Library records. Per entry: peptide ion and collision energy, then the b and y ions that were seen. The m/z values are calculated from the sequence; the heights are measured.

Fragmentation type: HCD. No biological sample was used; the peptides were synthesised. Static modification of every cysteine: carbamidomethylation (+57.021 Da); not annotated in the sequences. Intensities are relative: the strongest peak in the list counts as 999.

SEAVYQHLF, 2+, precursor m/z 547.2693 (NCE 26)
166.086 : 76 <y1>
217.082 : 999 <b2>
279.170 : 27 <y2>
288.119 : 845 <b3>
354.179 : 35 <y5^2+>
387.187 : 206 <b4>
403.713 : 23 <y6^2+>
408.188 : 25 <b7^2+>
416.229 : 265 <y3>
439.232 : 59 <y7^2+>
464.730 : 15 <b8^2+>
503.753 : 16 <y8^2+>
544.288 : 132 <y4>
550.251 : 22 <b5>
678.309 : 6 <b6>
707.351 : 761 <y5>
806.420 : 318 <y6>
815.368 : 30 <b7>
877.457 : 704 <y7>
928.452 : 38 <b8>
1006.499 : 7 <y8>

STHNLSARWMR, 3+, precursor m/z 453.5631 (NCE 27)
175.119 : 130 <y1>
189.087 : 86 <b2>
326.146 : 40 <b3>
360.192 : 22 <y5^2+>
403.708 : 58 <y6^2+>
434.225 : 32 <b8^2+>
440.189 : 23 <b4>
460.250 : 179 <y7^2+>
492.239 : 28 <y3>
517.272 : 866 <y8^2+>
527.265 : 19 <b9^2+>
553.273 : 23 <b5>
585.801 : 999 <y9^2+>
636.325 : 56 <y10^2+>

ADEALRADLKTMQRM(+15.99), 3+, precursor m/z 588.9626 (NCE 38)
166.053 : 165 <y1>
187.071 : 272 <b2>
291.130 : 15 <y4^2+>
316.114 : 149 <b3>
322.154 : 25 <y2>
387.151 : 68 <b4>
405.702 : 81 <y6^2+>
450.213 : 142 <y3>
462.244 : 43 <y7^2+>
500.235 : 40 <b5>
581.253 : 233 <y4>
592.817 : 78 <b11^2+>
633.326 : 25 <y10^2+>
656.336 : 367 <b6>
682.301 : 579 <y5>
689.868 : 44 <y11^2+>
725.387 : 67 <y12^2+>
789.908 : 71 <y13^2+>
810.396 : 54 <y6>
842.400 : 999 <b8>
847.422 : 92 <y14^2+>
923.480 : 18 <y7>
955.484 : 131 <b9>
1083.579 : 63 <b10>
1184.627 : 11 <b11>

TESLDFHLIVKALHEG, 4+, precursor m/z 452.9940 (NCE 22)
205.082 : 36 <y2>
231.098 : 418 <b2>
263.635 : 52 <y5^2+>
318.130 : 33 <b3>
327.682 : 59 <y6^2+>
342.141 : 70 <y3>
372.889 : 41 <y10^3+>
377.216 : 21 <y7^2+>
421.912 : 326 <y11^3+>
433.758 : 28 <y8^2+>
455.225 : 38 <y4>
460.254 : 133 <y12^3+>
490.300 : 76 <y9^2+>
497.949 : 145 <y13^3+>
526.262 : 134 <y5>
526.959 : 999 <y14^3+>
546.241 : 39 <b5>
558.830 : 169 <y10^2+>
569.974 : 44 <y15^3+>
632.364 : 147 <y11^2+>
654.357 : 90 <y6>
689.878 : 762 <y12^2+>
746.420 : 66 <y13^2+>
753.425 : 79 <y7>
789.936 : 15 <y14^2+>
866.509 : 51 <y8>
943.452 : 12 <b8>
979.594 : 22 <y9>
1056.536 : 11 <b9>

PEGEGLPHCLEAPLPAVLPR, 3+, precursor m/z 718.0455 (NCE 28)
175.119 : 74 <y1>
227.103 : 350 <b2>
272.172 : 73 <y2>
284.124 : 86 <b3>
326.711 : 556 <y6^2+>
385.256 : 77 <y3>
409.196 : 73 <b8^2+>
413.167 : 122 <b4>
431.779 : 130 <y8^2+>
467.298 : 26 <y9^2+>
470.188 : 22 <b5>
484.324 : 63 <y4>
489.211 : 267 <b9^2+>
545.753 : 147 <b10^2+>
555.361 : 73 <y5>
583.272 : 201 <b6>
610.274 : 392 <b11^2+>
645.793 : 641 <b12^2+>
652.414 : 999 <y6>
680.325 : 61 <b7>
694.319 : 234 <b13^2+>
750.861 : 237 <b14^2+>
765.498 : 80 <y7>
785.432 : 293 <y14^2+>
817.384 : 95 <b8>
862.551 : 743 <y8>
870.485 : 81 <y16^2+>
933.588 : 197 <y9>
935.006 : 48 <y17^2+>
963.517 : 345 <y18^2+>
1028.038 : 119 <y19^2+>
1062.631 : 136 <y10>
1175.715 : 95 <y11>
1219.541 : 42 <b11>
1290.578 : 161 <b12>
1335.745 : 52 <y12>
1500.715 : 60 <b14>

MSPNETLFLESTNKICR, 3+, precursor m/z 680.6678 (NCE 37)
175.119 : 348 <y1>
219.080 : 215 <b2>
335.150 : 237 <y2>
345.689 : 37 <y5^2+>
439.729 : 179 <y7^2+>
448.234 : 402 <y3>
504.251 : 157 <y8^2+>
560.793 : 290 <y9^2+>
576.329 : 228 <y4>
634.327 : 255 <y10^2+>
690.372 : 327 <y5>
690.869 : 210 <y11^2+>
741.393 : 168 <y12^2+>
791.419 : 356 <y6>
805.914 : 78 <y13^2+>
862.935 : 100 <y14^2+>
878.451 : 999 <y7>
911.462 : 98 <y15^2+>
1007.494 : 949 <y8>
1120.578 : 807 <y9>
1267.646 : 709 <y10>
1380.730 : 191 <y11>
1481.778 : 43 <y12>

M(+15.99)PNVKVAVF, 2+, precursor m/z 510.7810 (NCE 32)
166.086 : 999 <y1>
245.095 : 138 <b2>
265.155 : 255 <y2>
336.192 : 8 <y3>
343.189 : 61 <b6^2+>
359.138 : 52 <b3>
378.707 : 151 <b7^2+>
428.241 : 63 <b8^2+>
437.263 : 98 <y8^2+>
458.207 : 178 <b4>
563.355 : 99 <y5>
586.302 : 99 <b5>
662.424 : 56 <y6>
685.370 : 163 <b6>
756.407 : 399 <b7>
776.466 : 67 <y7>
855.476 : 119 <b8>
873.519 : 105 <y8>

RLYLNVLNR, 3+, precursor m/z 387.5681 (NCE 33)
175.119 : 260 <y1>
201.627 : 14 <y3^2+>
217.132 : 9 <b3^2+>
251.161 : 7 <y4^2+>
270.192 : 165 <b2>
273.674 : 5 <b4^2+>
289.162 : 585 <y2>
402.246 : 838 <y3>
433.256 : 999 <b3>
501.314 : 276 <y4>
546.340 : 410 <b4>
615.357 : 195 <y5>
660.383 : 548 <b5>
728.441 : 7 <y6>
759.451 : 34 <b6>

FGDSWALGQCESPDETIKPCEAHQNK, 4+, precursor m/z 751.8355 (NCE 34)
131.081 : 27 <y2^2+>
147.113 : 146 <y1>
205.097 : 108 <b2>
261.156 : 213 <y2>
320.124 : 200 <b3>
389.214 : 105 <y3>
407.156 : 144 <b4>
492.222 : 149 <y8^2+>
526.273 : 180 <y4>
556.267 : 532 <y14^3+>
556.269 : 532 <y9^2+>
585.277 : 41 <y15^3+>
593.235 : 79 <b5>
597.310 : 198 <y5>
612.811 : 54 <y10^2+>
663.335 : 112 <y11^2+>
664.273 : 174 <b6>
726.353 : 61 <y6>
727.856 : 145 <y12^2+>
777.357 : 202 <b7>
785.370 : 216 <y13^2+>
833.896 : 564 <y14^2+>
877.412 : 311 <y15^2+>
941.934 : 76 <y16^2+>
962.437 : 57 <b9>
983.436 : 999 <y8>
1021.949 : 88 <y17^2+>
1111.531 : 296 <y9>
1224.615 : 85 <y10>
1325.663 : 61 <y11>

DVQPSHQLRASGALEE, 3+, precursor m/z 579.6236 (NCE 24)
148.060 : 468 <y1>
215.103 : 44 <b2>
277.103 : 91 <y2>
343.161 : 20 <b3>
390.187 : 18 <y3>
440.214 : 27 <b4>
638.823 : 44 <b12^2+>
674.342 : 608 <b13^2+>
697.855 : 70 <y13^2+>
730.884 : 880 <b14^2+>
761.884 : 26 <y14^2+>
795.405 : 999 <b15^2+>

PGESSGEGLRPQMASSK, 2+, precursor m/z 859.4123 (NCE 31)
147.113 : 160 <y1>
155.081 : 222 <b2>
234.145 : 452 <y2>
284.124 : 522 <b3>
321.177 : 617 <y3>
392.214 : 226 <y4>
598.289 : 128 <b12^2+>
644.252 : 272 <b7>
699.328 : 492 <b14^2+>
717.854 : 665 <y14^2+>
742.844 : 205 <b15^2+>
748.366 : 725 <y7>
782.375 : 484 <y15^2+>
786.360 : 561 <b16^2+>
810.886 : 999 <y16^2+>
904.467 : 218 <y8>
970.459 : 848 <b10>
1074.572 : 729 <y10>
1260.636 : 497 <y12>
1347.669 : 227 <y13>
1397.648 : 256 <b14>
1434.701 : 465 <y14>